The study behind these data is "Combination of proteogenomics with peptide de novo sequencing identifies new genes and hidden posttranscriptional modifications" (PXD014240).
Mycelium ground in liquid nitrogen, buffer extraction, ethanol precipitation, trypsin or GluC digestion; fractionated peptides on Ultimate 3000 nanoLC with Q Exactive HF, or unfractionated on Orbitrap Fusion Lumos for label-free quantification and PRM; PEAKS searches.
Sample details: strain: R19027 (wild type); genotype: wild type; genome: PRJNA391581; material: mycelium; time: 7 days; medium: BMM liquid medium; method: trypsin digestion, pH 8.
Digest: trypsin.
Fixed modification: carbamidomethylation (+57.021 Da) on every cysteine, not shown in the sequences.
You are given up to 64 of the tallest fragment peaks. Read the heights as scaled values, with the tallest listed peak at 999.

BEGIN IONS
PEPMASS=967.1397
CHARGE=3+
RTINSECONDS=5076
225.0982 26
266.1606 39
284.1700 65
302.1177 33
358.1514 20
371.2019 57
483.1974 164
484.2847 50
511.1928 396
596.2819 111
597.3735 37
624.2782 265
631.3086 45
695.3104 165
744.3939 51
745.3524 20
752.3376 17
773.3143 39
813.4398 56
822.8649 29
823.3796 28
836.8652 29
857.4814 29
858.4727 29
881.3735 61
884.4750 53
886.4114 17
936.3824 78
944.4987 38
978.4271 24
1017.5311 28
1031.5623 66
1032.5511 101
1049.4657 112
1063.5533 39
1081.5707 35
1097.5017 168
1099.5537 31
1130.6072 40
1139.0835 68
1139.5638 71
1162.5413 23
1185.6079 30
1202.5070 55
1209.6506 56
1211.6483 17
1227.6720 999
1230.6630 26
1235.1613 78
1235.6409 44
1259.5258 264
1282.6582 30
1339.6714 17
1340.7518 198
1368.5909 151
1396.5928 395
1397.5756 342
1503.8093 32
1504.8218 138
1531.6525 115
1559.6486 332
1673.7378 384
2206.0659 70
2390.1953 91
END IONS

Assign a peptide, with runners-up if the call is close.
[Gln->pyro-Glu]-QDFHIAGESYAGHYIPVFASEILSHK (firm, 99%)

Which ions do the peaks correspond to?
225.0982 = internal SH | 266.1606 = y2-18 | 284.1700 = y2 | 358.1514 = internal GHY | 371.2019 = y3 | 483.1974 = a4 | 484.2847 = y4 | 511.1928 = b4 | 596.2819 = a5 | 597.3735 = y5 | 624.2782 = b5 | 631.3086 = internal PVFASE | 695.3104 = b6 | 752.3376 = b7 | 813.4398 = y7 | 836.8652 = b15^2 | 881.3735 = b8 | 884.4750 = y8 | 1031.5623 = y9 | 1130.6072 = y10 | 1202.5070 = b11 | 1209.6506 = y11-18 | 1227.6720 = y11 | 1259.5258 = b12 | 1340.7518 = y12 | 1368.5909 = a13 | 1396.5928 = b13 | 1503.8093 = y13 | 1531.6525 = a14 | 1559.6486 = b14

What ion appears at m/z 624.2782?
Ion b5 is the peak at m/z 624.2782: the first 5 residues (QDFHI), charge 1+.